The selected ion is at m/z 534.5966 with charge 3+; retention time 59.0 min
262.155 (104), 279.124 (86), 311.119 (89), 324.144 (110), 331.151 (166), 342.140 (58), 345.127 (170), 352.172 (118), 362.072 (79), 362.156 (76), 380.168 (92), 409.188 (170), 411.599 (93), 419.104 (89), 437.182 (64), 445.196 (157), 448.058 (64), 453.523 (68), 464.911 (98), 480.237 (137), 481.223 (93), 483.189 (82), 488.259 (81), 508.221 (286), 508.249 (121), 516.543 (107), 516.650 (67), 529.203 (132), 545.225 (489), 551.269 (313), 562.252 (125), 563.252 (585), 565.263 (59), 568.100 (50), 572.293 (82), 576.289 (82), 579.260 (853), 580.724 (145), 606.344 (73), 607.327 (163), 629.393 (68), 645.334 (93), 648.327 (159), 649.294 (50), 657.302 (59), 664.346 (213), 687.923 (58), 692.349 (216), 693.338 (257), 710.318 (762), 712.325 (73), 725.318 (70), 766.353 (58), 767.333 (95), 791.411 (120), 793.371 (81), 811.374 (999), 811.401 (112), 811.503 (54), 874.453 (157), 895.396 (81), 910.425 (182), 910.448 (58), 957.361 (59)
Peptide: GHGAGGAAIVTFWDSR
Match confidence: 0.99
Competing matches: -
Mass error: -4.2 ppm
Intensity explained: 50%
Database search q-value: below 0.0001
Protein: Alpha-amylase (amy2a, A0A8C9YQW6)
Residues: 336-351
Measured neutral mass: 1600.768 Da
Order not shown by the fragments: G1-G5, W13-D14, S15-R16
Marked peaks:
262.155 104 y2
279.124 86 ?
311.119 89 ?
324.144 110 ?
331.151 166 ?
342.140 58 ?
345.127 170 ?
352.172 118 a5
362.072 79 ?
362.156 76 b5-H2O
380.168 92 b5
409.188 170 ?
411.599 93 ?
419.104 89 ?
437.182 64 b6
445.196 157 ?
448.058 64 ?
453.523 68 ?
464.911 98 ?
480.237 137 ?
481.223 93 ?
483.189 82 ?
488.259 81 ?
508.221 286 b7
508.249 121 ?
516.543 107 ?
516.650 67 ?
529.203 132 ?
545.225 489 ?
551.269 313 a8
562.252 125 ?
563.252 585 y4
565.263 59 ?
568.100 50 ?
572.293 82 ?
576.289 82 ?
579.260 853 b8
580.724 145 ?
606.344 73 ?
607.327 163 ?
629.393 68 ?
645.334 93 ?
648.327 159 ?
649.294 50 ?
657.302 59 ?
664.346 213 a9
687.923 58 ?
692.349 216 b9
693.338 257 ?
710.318 762 y5
712.325 73 ?
725.318 70 ?
766.353 58 ?
767.333 95 ?
791.411 120 b10
793.371 81 y6-H2O
811.374 999 y6
811.401 112 ?
811.503 54 ?
874.453 157 b11-H2O
895.396 81 ?
910.425 182 ?
910.448 58 y7
957.361 59 ?

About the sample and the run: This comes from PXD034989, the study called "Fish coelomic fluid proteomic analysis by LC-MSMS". The digest was prepared with trypsin. The instrument used was timsTOF Pro.